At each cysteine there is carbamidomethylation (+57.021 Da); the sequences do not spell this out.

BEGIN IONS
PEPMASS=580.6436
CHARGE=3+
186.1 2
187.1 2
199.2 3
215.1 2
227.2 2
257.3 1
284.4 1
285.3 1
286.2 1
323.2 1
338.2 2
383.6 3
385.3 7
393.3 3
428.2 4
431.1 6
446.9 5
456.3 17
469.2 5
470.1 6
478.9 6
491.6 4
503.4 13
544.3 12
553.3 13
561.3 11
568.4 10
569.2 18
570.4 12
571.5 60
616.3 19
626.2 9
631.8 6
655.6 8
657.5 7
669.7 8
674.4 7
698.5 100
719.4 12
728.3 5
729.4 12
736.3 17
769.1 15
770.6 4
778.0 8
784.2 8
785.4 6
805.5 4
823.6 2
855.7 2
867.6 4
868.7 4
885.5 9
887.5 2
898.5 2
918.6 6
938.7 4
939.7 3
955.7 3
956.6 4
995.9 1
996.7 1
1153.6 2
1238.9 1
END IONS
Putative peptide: ANVDAVTLADNSLATVR[+10.0083]
Confidence: 99%
Mods: a heavy SILAC label on R17
Theoretical neutral mass: 1738.9089 Da
Error: +0.0 ppm
Explained intensity: 17%
Taxon: Staphylococcus aureus
Neutral mass: 1738.909 Da
Order not shown by the fragments: A1-N2, D4-L8, N11-L13, T15-R17
Explained peaks: 385.3 (y3) | 456.3 (y4) | 770.6 (y7) | 885.5 (y8) | 956.6 (y9) | 478.9 (y9^2+) | 778.0 (y15^2+) | 186.1 (b2) | 285.3 (b3) | 428.2 (b9^2+) | 867.6 (y8-H2O) | 769.1 (y15-H2O^2+) | 553.3 (b6-NH3)

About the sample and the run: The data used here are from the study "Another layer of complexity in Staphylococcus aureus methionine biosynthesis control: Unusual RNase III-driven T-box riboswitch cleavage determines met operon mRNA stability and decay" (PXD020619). The sample was prepared from Staphylococcus aureus subsp. aureus str. Newman. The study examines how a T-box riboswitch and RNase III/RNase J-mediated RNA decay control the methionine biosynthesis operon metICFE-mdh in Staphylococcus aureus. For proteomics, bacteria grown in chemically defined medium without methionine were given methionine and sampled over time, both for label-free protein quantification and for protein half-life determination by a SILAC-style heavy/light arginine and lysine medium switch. Glass-bead lysis, TCEP reduction, iodoacetamide alkylation, tryptic in-solution digest, C18 ZipTip desalting; nanoLC (20 cm C18, 180 min acetonitrile gradient) on Orbitrap Elite/Velos Pro, full scan at 60,000 resolution, top-20 CID MS/MS in ion trap. The sample: strain: Newman; material: cells; medium: chemically defined medium without methionine; treatment: methionine addition after methionine deprivation; dose: 10 mM methionine. Cleavage enzyme: trypsin. Fragments were measured at unit resolution, so match them within 0.5 m/z.